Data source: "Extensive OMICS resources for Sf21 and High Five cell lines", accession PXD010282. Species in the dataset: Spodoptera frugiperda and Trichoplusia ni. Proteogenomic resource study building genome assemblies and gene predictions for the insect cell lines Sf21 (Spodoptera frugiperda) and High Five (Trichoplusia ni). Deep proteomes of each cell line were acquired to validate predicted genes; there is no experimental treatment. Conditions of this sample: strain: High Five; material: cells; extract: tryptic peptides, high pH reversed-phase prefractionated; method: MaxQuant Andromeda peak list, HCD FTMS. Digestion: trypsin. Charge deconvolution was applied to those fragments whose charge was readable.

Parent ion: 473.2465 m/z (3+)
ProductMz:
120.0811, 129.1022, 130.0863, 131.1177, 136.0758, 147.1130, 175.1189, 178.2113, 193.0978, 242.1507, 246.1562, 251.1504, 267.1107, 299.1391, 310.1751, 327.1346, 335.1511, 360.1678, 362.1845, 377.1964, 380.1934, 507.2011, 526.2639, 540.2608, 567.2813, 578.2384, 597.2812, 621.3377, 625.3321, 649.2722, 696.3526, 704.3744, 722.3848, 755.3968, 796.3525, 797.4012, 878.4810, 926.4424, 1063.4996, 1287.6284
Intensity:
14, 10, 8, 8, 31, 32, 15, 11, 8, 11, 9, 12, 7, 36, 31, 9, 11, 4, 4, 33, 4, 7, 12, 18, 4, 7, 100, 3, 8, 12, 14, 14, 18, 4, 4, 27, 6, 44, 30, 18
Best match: LQLHETVGYMAR
How sure: high, 99%
PTMs: none | Theoretical neutral mass: 1416.7184 Da | Bonds covered: 10 of 11 | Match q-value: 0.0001 | Order taken from the database: L1-Q2
Identified fragments: 136.0758 [imm Y] | 175.1189 [y1] | 242.1507 [b2] | 246.1562 [y2] | 251.1504 [internal LH] | 267.1107 [internal HE] | 360.1678 [y3-NH3] | 362.1845 [internal LHE-H2O] | 377.1964 [y3] | 380.1934 [internal LHE] | 540.2608 [y4] | 597.2812 [y5] | 621.3377 [b5] | 696.3526 [y6] | 704.3744 [b6-H2O] | 722.3848 [b6] | 797.4012 [y7] | 878.4810 [b8] | 926.4424 [y8] | 1063.4996 [y9] | 1287.6284 [y11-NH3]